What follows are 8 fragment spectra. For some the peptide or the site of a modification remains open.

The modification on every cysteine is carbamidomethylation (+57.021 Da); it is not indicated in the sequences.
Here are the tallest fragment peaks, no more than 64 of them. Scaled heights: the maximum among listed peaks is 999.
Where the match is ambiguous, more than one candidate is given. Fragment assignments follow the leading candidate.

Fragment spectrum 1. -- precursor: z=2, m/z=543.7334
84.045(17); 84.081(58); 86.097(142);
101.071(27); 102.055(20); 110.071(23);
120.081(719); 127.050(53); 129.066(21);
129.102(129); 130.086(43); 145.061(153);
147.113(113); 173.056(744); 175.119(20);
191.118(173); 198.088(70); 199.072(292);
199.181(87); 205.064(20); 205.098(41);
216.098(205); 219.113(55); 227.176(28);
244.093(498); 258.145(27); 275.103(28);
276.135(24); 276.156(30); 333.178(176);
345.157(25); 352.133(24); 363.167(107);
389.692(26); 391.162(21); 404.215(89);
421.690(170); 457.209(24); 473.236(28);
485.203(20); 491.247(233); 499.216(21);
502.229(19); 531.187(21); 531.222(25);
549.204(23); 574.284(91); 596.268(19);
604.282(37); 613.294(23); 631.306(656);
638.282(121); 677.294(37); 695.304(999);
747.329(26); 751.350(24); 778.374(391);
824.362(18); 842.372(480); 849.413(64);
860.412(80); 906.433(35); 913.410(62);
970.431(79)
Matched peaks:
- 147.113: y1+ +K
- 276.156: y2+ +E
- 333.178: y3+ +G
- 404.215: y4+ +A
- 491.247: y5+ +S
- 638.282: y6+ +M[+15.9949]
- 695.304: y7+ +G
- 842.372: y8+ +F
- 421.690: y8++
- 913.410: y9+ +A
- 457.209: y9++
- 970.431: y10+ +G
- 173.056: b2+ +N[+0.9840]G
- 244.093: b3+ +A
- 391.162: b4+ +F
- 129.102: y1-H2O+
- 130.086: y1-NH3+
- 258.145: y2-H2O+
- 473.236: y5-H2O+
- 574.284: y6-CH4SO+
- 631.306: y7-CH4SO+
- 677.294: y7-H2O+
- 778.374: y8-CH4SO+
- 824.362: y8-H2O+
- 389.692: y8-CH4SO++
- 849.413: y9-CH4SO+
- 906.433: y10-CH4SO+
- 531.222: b6-CH4SO+
- 145.061: a2+
- 216.098: a3+
- 363.167: a4+
- 101.071: int(GA-CO)
- 129.066: int(GA)
- 191.118: int(AF-CO)
- 205.064: int(GM[+15.9949])
- 205.098: int(FG)
- 219.113: int(AF)
- 276.135: int(GAF)
- 352.133: int(FGM[+15.9949])
- 84.045: imm E-H2O
- 84.081: imm K-NH3
- 102.055: imm E
- 120.081: imm F
Best candidate: N[+0.9840]GAFGM[+15.9949]SAGEK at M+1
Estimated confidence: 99%
PTMs: deamidation on N1 and oxidation on M6

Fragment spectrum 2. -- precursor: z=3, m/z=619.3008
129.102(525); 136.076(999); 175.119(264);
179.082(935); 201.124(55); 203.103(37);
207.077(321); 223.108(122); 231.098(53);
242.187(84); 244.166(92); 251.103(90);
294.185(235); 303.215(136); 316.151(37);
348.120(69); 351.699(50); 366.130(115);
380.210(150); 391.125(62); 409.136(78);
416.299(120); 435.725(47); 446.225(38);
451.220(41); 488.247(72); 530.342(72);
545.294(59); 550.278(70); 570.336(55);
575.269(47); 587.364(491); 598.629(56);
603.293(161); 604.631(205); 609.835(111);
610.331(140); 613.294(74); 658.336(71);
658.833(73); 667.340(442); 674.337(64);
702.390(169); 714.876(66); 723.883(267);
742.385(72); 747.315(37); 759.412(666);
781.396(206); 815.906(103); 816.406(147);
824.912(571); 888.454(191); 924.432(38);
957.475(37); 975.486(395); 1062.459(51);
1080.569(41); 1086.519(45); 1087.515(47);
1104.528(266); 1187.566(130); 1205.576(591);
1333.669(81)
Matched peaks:
- 175.119: y1+ +R
- 303.215: y2+ +K
- 416.299: y3+ +I
- 530.342: y4+ +N
- 587.364: y5+ +G
- 294.185: y5++
- 702.390: y6+ +D
- 351.699: y6++
- 759.412: y7+ +G
- 380.210: y7++
- 888.454: y8+ +E
- 975.486: y9+ +S
- 488.247: y9++
- 1104.528: y10+ +E
- 1205.576: y11+ +T
- 603.293: y11++
- 1333.669: y12+ +K
- 667.340: y12++
- 723.883: y13++ +I
- 781.396: y14++ +D
- 824.912: y15++ +S
- 550.278: y15+++
- 570.336: y5-NH3+
- 742.385: y7-NH3+
- 435.725: y8-H2O++
- 957.475: y9-H2O+
- 1086.519: y10-H2O+
- 1187.566: y11-H2O+
- 658.336: y12-H2O++
- 658.833: y12-NH3++
- 714.876: y13-H2O++
- 815.906: y15-H2O++
- 816.406: y15-NH3++
- 203.103: int(TE-CO)
- 231.098: int(TE)
- 242.187: int(IK)
- 316.151: int(SDI)
- 446.225: int(KTES)
- 136.076: imm Y
- 1087.515: y10-H2O+ isotope
Best candidate: [+42.0106]-YSDIKTESEGDGNIKR at M+2
Estimated confidence: 99%
PTMs: acetylation on the N-terminus

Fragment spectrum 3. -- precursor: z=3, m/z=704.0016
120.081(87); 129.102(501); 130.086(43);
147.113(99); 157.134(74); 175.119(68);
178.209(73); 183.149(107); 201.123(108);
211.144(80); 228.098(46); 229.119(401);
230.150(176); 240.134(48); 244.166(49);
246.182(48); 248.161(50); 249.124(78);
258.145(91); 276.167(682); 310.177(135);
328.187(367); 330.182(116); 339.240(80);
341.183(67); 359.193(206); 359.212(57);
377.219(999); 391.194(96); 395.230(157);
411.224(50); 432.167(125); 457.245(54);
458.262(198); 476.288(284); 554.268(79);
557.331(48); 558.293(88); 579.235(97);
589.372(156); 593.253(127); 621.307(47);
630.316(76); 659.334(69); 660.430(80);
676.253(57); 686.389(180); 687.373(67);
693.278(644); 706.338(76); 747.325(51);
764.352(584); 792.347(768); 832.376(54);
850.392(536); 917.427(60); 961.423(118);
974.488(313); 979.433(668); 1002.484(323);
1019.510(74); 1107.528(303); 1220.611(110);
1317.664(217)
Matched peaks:
- 175.119: y1+ +R
- 276.167: y2+ +T
- 391.194: y3+ +D
- 593.253: y5+ +SD
- 706.338: y6+ +I
- 850.392: y8+ +GS
- 979.433: y9+ +E
- 1107.528: y10+ +K
- 554.268: y10++
- 1220.611: y11+ +L
- 1317.664: y12+ +P
- 659.334: y12++
- 432.167: b3+ +RCD
- 579.235: b4+ +F
- 693.278: b5+ +N
- 792.347: b6+ +V
- 1002.484: b8+ +PL
- 630.316: b10++ +KE
- 917.427: b16++
- 832.376: y8-H2O+
- 961.423: y9-H2O+
- 676.253: b5-NH3+
- 621.307: b10-H2O++
- 764.352: a6+
- 974.488: a8+
- 183.149: int(PL-CO)
- 201.123: int(SI)
- 211.144: int(PL)
- 230.150: int(KE-CO)
- 240.134: int(KE-H2O)
- 258.145: int(KE)
- 339.240: int(PLK)
- 120.081: imm F
Best candidate: RCDFNVPLKEGSISDDTR at M+1
Estimated confidence: 90%
PTMs: only the fixed ones

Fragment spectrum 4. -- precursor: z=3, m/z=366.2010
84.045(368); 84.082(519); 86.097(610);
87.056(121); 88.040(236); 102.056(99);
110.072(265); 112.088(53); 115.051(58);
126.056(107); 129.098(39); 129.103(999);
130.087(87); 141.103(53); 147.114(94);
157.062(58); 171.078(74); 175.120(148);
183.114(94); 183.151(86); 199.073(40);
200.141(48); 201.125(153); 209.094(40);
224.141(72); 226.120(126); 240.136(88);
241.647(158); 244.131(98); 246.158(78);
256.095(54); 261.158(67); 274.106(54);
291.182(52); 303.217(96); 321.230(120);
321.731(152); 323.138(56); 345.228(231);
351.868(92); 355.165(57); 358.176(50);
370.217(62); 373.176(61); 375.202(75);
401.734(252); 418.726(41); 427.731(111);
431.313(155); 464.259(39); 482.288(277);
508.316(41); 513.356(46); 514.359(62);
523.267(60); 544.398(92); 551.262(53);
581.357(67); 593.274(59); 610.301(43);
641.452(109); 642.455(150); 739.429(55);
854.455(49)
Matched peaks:
- 175.120: y1+ +R
- 246.158: y2+ +A
- 345.228: y3+ +V
- 482.288: y4+ +H
- 241.647: y4++
- 581.357: y5+ +V
- 291.182: y5++
- 739.429: y7+ +GT
- 370.217: y7++
- 854.455: y8+ +N[+0.9840]
- 427.731: y8++
- 418.726: y8-H2O++
- 224.141: b2-H2O+
- 256.095: int(N[+0.9840]GT-H2O)
- 274.106: int(N[+0.9840]GT)
- 373.176: int(N[+0.9840]GTV)
- 84.082: imm K-NH3
- 110.072: imm H
- 112.088: imm R-NH3
Best candidate: [+42.0106]-AKN[+0.9840]GTVHVAR at M+1
Estimated confidence: 90%
PTMs: acetylation on the N-terminus and deamidation on N3

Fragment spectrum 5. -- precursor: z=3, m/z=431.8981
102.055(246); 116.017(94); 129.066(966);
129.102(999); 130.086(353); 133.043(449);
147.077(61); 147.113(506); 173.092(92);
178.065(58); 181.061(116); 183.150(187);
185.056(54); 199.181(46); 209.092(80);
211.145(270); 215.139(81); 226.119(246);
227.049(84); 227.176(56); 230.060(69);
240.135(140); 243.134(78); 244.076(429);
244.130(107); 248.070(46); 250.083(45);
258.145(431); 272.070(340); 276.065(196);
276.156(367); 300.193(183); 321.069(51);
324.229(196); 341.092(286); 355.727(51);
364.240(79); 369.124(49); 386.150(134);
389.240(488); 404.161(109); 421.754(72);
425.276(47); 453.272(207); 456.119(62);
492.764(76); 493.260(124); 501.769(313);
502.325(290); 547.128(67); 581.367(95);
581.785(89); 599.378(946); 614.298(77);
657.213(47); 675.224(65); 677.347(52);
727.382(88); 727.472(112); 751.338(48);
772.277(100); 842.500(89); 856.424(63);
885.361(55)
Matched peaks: none
Best candidate: no peptide assigned

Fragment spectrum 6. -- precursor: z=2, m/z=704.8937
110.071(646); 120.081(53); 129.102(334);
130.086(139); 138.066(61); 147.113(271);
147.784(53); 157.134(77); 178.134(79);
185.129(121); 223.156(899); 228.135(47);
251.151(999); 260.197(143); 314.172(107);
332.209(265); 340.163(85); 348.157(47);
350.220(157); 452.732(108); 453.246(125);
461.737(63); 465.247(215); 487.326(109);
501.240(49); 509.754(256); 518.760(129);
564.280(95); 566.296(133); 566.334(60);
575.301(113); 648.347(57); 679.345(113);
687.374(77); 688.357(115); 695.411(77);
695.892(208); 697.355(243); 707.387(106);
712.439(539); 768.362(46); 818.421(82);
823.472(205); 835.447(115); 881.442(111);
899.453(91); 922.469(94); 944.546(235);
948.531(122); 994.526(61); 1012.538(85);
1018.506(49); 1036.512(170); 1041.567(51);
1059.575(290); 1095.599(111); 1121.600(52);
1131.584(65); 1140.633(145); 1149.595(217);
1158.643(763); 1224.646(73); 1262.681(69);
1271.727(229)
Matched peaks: none
Best candidate: unassigned

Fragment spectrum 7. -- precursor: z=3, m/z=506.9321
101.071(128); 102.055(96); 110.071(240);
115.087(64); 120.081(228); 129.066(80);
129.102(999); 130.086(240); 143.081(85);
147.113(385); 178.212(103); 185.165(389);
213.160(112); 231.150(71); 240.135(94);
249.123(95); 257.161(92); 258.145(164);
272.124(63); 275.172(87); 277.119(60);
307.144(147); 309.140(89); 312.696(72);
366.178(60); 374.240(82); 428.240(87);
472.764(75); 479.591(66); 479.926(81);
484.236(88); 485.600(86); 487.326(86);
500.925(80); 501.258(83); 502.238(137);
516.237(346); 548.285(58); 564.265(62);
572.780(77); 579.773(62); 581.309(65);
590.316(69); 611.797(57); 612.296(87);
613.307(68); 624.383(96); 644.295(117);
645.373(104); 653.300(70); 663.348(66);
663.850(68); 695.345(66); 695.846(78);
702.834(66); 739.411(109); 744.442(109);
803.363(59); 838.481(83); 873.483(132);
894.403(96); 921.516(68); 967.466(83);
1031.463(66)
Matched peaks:
- 147.113: y1+ +K
- 275.172: y2+ +Q
- 374.240: y3+ +V
- 487.326: y4+ +L
- 624.383: y5+ +H
- 312.696: y5++
- 739.411: y6+ +D
- 838.481: y7+ +V
- 695.345: y11++
- 894.403: b7+
- 1031.463: b8+ +H
- 516.237: b8++
- 572.780: b9++ +L
- 129.102: y1-H2O+
- 130.086: y1-NH3+
- 257.161: y2-H2O+
- 258.145: y2-NH3+
- 921.516: y8-CH4SO+
- 548.285: y9-H2O++
- 663.348: y11-CH4SO++
- 967.466: b8-CH4SO+
- 564.265: b9-NH3++
- 613.307: b10-H2O++
- 500.925: p-NH3+++
- 366.178: int(DHL)
- 101.071: imm Q
- 102.055: imm E
- 110.071: imm H
- 120.081: imm F
- 501.258: p-NH3+++ isotope
- 663.850: y11-CH4SO++ isotope
- 695.846: y11++ isotope
Best candidate: KFEQM[+15.9949]VDHLVQK at M+1
Estimated confidence: 99%
PTMs: oxidation on M5

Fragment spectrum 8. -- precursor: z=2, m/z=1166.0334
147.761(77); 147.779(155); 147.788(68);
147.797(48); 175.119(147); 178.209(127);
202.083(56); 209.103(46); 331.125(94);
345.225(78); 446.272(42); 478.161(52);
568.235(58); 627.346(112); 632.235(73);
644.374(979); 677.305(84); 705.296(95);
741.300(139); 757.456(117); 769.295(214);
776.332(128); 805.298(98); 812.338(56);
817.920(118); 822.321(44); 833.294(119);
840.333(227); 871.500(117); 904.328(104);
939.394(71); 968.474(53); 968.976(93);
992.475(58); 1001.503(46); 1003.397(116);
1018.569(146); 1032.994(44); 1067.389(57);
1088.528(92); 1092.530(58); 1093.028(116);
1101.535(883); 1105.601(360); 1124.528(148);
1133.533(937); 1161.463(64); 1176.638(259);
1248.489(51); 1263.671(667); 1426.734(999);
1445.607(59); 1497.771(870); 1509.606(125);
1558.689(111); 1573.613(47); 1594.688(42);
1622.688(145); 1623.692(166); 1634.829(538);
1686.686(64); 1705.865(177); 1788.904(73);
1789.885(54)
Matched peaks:
- 175.119: y1+ +R
- 345.225: y3+ +GL
- 446.272: y4+ +T
- 644.374: y6+ +PT
- 757.456: y7+ +I
- 871.500: y8+ +N
- 1018.569: y9+ +F
- 1105.601: y10+ +S
- 1176.638: y11+ +A
- 1263.671: y12+ +S
- 1426.734: y13+ +Y
- 1497.771: y14+ +A
- 1634.829: y15+ +H
- 817.920: y15++
- 1705.865: y16+ +A
- 202.083: b2+ +SN
- 331.125: b3+ +E
- 478.161: b4+ +M[+15.9949]
- 833.294: b7+ +M[+15.9949]AH
- 904.328: b8+ +A
- 1067.389: b9+ +Y
- 1573.613: b14+
- 1686.686: b15+ +I
- 627.346: y6-NH3+
- 1788.904: y17-CH4SO+
- 632.235: b6-CH4SO+
- 769.295: b7-CH4SO+
- 840.333: b8-CH4SO+
- 1003.397: b9-CH4SO+
- 1161.463: b11-CH4SO+
- 1248.489: b12-CH4SO+
- 1509.606: b14-CH4SO+
- 1622.688: b15-CH4SO+
- 805.298: a7+
- 1133.533: p-CH4SO++
- 209.103: int(AH)
- 1623.692: b15-CH4SO+ isotope
- 1789.885: y17-CH4SO+ isotope
Best candidate: SNEM[+15.9949]M[+15.9949]AHAYSASFNIPTTGLR at M+1
Estimated confidence: 99%
PTMs: oxidation on M4 and oxidation on M5

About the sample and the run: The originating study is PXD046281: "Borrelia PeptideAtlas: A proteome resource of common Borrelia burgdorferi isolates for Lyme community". The specimen is from Borreliella burgdorferi.